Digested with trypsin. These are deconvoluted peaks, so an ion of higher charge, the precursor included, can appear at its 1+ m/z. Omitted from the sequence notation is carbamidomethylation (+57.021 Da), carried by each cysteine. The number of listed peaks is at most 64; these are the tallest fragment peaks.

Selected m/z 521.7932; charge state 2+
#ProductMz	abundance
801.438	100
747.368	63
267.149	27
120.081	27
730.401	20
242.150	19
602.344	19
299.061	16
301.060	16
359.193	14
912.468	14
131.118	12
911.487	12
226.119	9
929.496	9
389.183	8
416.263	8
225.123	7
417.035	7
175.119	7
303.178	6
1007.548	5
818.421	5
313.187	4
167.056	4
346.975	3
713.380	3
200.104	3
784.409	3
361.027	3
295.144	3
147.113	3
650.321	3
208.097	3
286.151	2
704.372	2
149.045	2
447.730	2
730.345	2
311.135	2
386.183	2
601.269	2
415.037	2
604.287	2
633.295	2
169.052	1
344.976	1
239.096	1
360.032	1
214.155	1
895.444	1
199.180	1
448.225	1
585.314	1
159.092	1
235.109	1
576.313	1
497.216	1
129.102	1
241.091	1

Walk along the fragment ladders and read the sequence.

The precursor, m/z 521.7932 with charge state 2+, has neutral mass 1041.572 Da.

Stepping through the y ions from the C-terminus, beginning from water plus a proton (19.018):
y1 175.119: +156.101 = R
y2 303.178: +128.059 = Q
y3 416.263: +113.085 = L/I
y4 602.344: +186.081 = W
y5 730.401: +128.057 = Q
y6 801.438: +71.037 = A
y7 929.496: +128.058 = Q
How far from the last y ion to MH+? 113.08 = L/I

b series, N-terminal end first, starting from the mass of a proton (1.007):
b2 242.150: +241.143 = tentatively L/I + Q, order unknown
b3 313.187: +71.037 = A

LQAQWLQR is the matched peptide, and its calculated mass is 1041.572 Da. Caveat: nothing in these steps tells L from I.

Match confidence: 99%
Interpreted peaks: W immonium (159.092); y1+ (175.119); internal-QA (200.104); a2+ (214.155); b2-NH3+ (225.123); b2+ (242.150); y2-NH3+ (286.151); y2+ (303.178); b3+ (313.187); internal-AQW (386.183); y3+ (416.263); y4-NH3+ (585.314); y4+ (602.344); y5-NH3+ (713.380); y5+ (730.401); y6-NH3+ (784.409); y6+ (801.438); y7-NH3+ (912.468); y7+ (929.496)